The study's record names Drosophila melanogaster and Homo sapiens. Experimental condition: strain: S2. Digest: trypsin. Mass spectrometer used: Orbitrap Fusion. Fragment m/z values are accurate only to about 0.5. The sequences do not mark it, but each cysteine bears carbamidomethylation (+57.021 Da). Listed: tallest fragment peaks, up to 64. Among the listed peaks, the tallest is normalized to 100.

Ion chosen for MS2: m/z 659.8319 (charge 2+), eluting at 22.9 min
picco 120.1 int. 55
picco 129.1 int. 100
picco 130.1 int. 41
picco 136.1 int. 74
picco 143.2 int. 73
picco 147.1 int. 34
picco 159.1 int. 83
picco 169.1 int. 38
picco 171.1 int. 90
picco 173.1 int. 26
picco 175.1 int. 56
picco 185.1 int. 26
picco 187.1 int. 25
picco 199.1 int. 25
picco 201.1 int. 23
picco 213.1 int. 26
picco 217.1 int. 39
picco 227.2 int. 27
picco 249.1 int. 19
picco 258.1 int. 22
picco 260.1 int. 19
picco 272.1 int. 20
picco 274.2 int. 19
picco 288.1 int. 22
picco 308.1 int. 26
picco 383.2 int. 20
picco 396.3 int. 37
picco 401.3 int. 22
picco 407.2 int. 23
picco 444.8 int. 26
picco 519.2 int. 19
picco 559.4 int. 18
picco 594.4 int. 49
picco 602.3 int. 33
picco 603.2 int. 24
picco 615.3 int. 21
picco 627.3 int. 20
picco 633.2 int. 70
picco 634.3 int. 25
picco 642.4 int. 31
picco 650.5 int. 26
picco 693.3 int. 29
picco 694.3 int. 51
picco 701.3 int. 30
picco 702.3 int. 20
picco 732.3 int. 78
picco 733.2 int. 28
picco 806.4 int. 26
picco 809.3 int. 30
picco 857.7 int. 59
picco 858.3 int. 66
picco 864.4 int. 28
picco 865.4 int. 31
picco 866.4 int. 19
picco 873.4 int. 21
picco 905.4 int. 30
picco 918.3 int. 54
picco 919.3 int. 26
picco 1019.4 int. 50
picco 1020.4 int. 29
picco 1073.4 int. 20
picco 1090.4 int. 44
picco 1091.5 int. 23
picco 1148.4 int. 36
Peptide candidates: {"AVETWVNNMVR": "99%"}
Modifications: none; Formula: C57H91N17O17S; Share of listed intensity explained: 35%; Backbone bonds with an ion: 8 of 10; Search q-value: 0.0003; Protein: IP21418p (Sid, Q9VAU2); Position in protein: 232-242; Protein's organism: Drosophila melanogaster
Peak identities: 143.2: a(2), 159.1: immonium W, 171.1: b(2), 175.1: y(1), 272.1: a(3), 274.2: y(2), 383.2: b(4)-H2O, 401.3: b(4), 519.2: y(4), 633.2: y(5), 634.3: y(5) iso1, 732.3: y(6), 733.2: y(6) iso1, 918.3: y(7), 919.3: y(7) iso1, 1019.4: y(8), 1020.4: y(8) iso1, 1148.4: y(9)